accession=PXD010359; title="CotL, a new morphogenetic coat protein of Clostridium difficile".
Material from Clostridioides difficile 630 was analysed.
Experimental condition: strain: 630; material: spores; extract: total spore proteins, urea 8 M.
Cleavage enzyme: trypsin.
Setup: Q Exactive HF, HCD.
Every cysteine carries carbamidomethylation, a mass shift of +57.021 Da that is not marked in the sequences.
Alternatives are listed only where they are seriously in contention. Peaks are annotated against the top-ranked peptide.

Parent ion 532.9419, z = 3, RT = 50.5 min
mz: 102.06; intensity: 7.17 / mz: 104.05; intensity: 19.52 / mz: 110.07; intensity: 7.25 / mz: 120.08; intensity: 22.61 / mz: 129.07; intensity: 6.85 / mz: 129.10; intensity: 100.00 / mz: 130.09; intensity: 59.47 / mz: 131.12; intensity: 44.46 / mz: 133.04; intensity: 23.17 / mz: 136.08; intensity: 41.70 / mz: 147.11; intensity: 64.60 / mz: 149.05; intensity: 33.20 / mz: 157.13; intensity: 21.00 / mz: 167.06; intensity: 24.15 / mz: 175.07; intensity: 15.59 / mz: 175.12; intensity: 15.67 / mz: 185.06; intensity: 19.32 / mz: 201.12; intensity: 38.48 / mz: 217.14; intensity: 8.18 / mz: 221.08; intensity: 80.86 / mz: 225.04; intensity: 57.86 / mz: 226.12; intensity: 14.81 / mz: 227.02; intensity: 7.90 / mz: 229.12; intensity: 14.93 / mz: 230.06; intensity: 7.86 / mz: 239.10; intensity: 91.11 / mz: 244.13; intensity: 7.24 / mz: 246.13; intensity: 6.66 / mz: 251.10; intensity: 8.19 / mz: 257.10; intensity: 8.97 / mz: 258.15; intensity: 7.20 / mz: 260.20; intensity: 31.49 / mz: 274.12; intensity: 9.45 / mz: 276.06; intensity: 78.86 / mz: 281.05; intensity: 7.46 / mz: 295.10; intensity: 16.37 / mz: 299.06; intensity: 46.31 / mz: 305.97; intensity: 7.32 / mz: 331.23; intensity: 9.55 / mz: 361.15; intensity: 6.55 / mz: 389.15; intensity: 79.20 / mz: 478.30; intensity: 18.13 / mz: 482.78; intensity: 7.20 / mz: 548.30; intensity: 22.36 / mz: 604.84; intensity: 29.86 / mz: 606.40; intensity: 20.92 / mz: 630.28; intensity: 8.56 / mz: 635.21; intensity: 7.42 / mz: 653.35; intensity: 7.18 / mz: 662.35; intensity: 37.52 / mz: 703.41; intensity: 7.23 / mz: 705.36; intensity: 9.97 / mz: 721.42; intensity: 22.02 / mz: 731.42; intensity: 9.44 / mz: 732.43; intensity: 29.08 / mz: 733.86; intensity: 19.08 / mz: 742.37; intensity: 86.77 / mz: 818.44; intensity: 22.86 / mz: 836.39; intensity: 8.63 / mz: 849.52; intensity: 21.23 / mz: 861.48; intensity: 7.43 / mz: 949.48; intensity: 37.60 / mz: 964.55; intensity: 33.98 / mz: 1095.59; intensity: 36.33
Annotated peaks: 147.11: y1; 260.20: y2; 331.23: y3; 478.30: y4; 606.40: y5; 721.42: y6; 849.52: y7; 964.55: y8; 482.78: y8++; 1095.59: y9; 548.30: y9++; 604.84: y10++; 662.35: y11++; 742.37: y12++; 274.12: b2; 389.15: b3; 129.10: y1-H2O; 130.09: y1-NH3; 703.41: y6-H2O; 653.35: y11-H2O++; 733.86: y12-NH3++; 246.13: a2; 361.15: a3; 201.12: internal DL-CO; 229.12: internal DL; 244.13: internal DK; 276.06: internal CD; 104.05: M immonium; 120.08: F immonium; 133.04: C(cam) immonium
Top hit: ICDLMDKDKFAIK
Match probability: 0.99
PTMs: only the fixed ones
Mass error: -0.8 ppm
Share of listed intensity explained: 56%
Bonds covered: 12 of 12
Species: Clostridioides difficile
Order not fixed by the main ion series: none